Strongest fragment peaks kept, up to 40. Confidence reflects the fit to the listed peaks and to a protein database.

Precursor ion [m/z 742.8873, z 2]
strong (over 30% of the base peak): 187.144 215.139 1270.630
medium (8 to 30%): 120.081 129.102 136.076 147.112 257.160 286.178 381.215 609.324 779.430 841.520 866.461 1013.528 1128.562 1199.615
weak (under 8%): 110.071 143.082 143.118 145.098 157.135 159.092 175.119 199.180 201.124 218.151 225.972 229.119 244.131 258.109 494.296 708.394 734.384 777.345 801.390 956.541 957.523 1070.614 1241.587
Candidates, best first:
#1 TIAADFSAVDIYAK (99%)
PTMs: none
Chemical formula: C68H105N15O22
Theoretical neutral mass: 1483.7559 Da
Cleavages seen: 12 of 13
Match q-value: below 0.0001
Stretches of unproven order: T1-I2
Fragment assignments: 120.081: imm(F); 129.102: y1-H2O; 136.076: imm(Y); 143.082: internal AA; 147.112: y1; 187.144: a2; 201.124: y2-NH3; 215.139: b2; 218.151: y2; 229.119: internal DI; 258.109: internal AAD; 286.178: b3; 381.215: y3; 494.296: y4; 609.324: y5; 708.394: y6; 734.384: precursor-NH3++; 779.430: y7; 866.461: y8; 1013.528: y9; 1128.562: y10; 1199.615: y11; 1270.630: y12

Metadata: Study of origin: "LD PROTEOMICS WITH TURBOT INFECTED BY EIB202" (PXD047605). The material is from Scophthalmus maximus. The sample: material: liver lipid droplets; time: 48 hours post-injection; treatment: PBS injection (control). The protease used was trypsin. Note that the data were acquired on Q Exactive HF with HCD fragmentation.